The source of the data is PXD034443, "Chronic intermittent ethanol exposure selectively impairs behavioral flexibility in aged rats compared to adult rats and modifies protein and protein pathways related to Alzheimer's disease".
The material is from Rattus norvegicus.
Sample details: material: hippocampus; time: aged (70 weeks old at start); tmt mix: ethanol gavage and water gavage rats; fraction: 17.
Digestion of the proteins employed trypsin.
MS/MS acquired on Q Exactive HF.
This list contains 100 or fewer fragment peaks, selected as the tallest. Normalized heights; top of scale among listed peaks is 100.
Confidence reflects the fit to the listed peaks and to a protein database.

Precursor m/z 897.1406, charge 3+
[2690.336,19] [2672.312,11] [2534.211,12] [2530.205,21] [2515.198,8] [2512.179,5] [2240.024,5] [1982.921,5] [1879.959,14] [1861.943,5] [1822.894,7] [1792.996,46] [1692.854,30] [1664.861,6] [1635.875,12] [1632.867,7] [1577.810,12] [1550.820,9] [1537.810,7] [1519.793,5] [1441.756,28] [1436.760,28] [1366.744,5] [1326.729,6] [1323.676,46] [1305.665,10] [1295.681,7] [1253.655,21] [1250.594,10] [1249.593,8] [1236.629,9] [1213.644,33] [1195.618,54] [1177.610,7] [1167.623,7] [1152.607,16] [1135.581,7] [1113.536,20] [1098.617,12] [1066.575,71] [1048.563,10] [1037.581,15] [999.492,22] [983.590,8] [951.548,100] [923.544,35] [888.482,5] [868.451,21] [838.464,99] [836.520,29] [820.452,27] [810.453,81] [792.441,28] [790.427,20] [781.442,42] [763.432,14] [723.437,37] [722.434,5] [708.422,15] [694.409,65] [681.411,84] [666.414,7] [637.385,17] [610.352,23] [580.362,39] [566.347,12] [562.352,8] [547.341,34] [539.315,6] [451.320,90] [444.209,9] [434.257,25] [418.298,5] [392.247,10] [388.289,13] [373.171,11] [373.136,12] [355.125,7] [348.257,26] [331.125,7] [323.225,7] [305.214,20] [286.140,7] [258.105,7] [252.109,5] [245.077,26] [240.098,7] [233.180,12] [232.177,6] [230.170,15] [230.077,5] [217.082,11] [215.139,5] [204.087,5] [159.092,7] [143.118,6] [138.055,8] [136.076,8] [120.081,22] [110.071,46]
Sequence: [TMTpro]-ELFSGIDEQLTDNLETEK[TMTpro], 0.99
Molecular formula: C105[13C]14H191N23[15N]4O42; Error: +0.3 ppm; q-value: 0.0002; Neutral mass: 2688.400 Da; Stretches of unproven order: none
What each peak is:
  451.320 y(1)
  580.362 y(2)
  681.411 y(3)
  810.453 y(4)
  923.544 y(5)
  1037.581 y(6)
  1152.607 y(7)
  1253.655 y(8)
  1366.744 y(9)
  434.257 b(1)
  547.341 b(2)
  694.409 b(3)
  781.442 b(4)
  838.464 b(5)
  951.548 b(6)
  1066.575 b(7)
  1195.618 b(8)
  1323.676 b(9)
  1436.760 b(10)
  1537.810 b(11)
  1879.959 b(14)
  562.352 y(2)-H2O
  792.441 y(4)-H2O
  1135.581 y(7)-NH3
  1236.629 y(8)-NH3
  763.432 b(4)-H2O
  820.452 b(5)-H2O
  1048.563 b(7)-H2O
  1177.610 b(8)-H2O
  1305.665 b(9)-H2O
  1519.793 b(11)-H2O
  1861.943 b(14)-H2O
  666.414 a(3)
  1167.623 a(8)
  1295.681 a(9)
  215.139 int. LT
  217.082 int. TD
  230.077 int. DN
  245.077 int. DE
  286.140 int. GID
  331.125 int. TDN
  355.125 int. DEQ-H2O
  373.136 int. DEQ
  373.171 int. SGID
  444.209 int. LTDN
  120.081 imm(F)
  305.214 tag ion
Likely also present: [TMTpro]-SFALLFDDIDHNMC[Carbamidomethyl]AADK[TMTpro]/3 at m/z 897.79, with b(2) 539.315, y(2) 566.347, b(3) 610.352, y(3) 637.385, y(4) 708.422, b(4) 723.437, b(5) 836.520, y(5) 868.451, b(6) 983.590, y(6) 999.492, b(7) 1098.617, y(7) 1113.536, b(8) 1213.644, y(8) 1250.594, b(9) 1326.729, b(10) 1441.756, b(12) 1692.854